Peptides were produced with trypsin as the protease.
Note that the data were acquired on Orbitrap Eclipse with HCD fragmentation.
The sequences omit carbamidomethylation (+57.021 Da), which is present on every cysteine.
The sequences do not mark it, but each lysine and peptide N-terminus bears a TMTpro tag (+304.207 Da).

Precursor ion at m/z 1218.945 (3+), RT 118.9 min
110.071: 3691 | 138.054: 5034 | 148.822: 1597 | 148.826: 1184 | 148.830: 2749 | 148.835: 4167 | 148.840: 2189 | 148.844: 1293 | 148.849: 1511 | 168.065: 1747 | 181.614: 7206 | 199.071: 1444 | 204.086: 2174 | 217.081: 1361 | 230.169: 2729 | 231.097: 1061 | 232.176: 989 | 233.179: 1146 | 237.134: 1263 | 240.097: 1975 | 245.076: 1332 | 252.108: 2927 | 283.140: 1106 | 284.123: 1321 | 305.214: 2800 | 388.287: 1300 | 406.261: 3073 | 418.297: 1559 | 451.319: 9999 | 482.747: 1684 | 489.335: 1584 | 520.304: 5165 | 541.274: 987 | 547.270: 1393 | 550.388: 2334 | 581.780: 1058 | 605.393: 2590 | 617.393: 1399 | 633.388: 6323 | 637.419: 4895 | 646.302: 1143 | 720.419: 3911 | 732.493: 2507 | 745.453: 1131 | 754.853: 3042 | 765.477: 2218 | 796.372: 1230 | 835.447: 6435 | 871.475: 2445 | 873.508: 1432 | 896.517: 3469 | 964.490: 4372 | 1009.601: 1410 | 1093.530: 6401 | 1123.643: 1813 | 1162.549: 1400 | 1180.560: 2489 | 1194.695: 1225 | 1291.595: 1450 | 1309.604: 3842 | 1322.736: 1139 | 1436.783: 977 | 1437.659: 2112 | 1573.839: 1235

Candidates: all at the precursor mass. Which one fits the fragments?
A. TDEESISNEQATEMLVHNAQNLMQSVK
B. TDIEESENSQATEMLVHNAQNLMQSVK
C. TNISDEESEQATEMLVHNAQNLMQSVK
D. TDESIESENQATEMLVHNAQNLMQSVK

Answer: C

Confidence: 99%
Fragment assignments: imm H 110.071 | int ES-H2O 199.071 | int ES 217.081 | int TE 231.097 | int VH 237.134 | int DE 245.076 | int HN 252.108 | intact tag 305.214 | b1+ 406.261 | y1+ 451.319 | b2+ 520.304 | y2+ 550.388 | a3+ 605.393 | b3+ 633.388 | y3+ 637.419 | b4+ 720.419 | y4+ 765.477 | b5+ 835.447 | y5+ 896.517 | b6+ 964.490 | y6+ 1009.601 | b7+ 1093.530 | y7+ 1123.643 | b8-H2O+ 1162.549 | b8+ 1180.560 | b9-H2O+ 1291.595 | b9+ 1309.604 | y9+ 1322.736 | y10+ 1436.783 | b10+ 1437.659 | y11+ 1573.839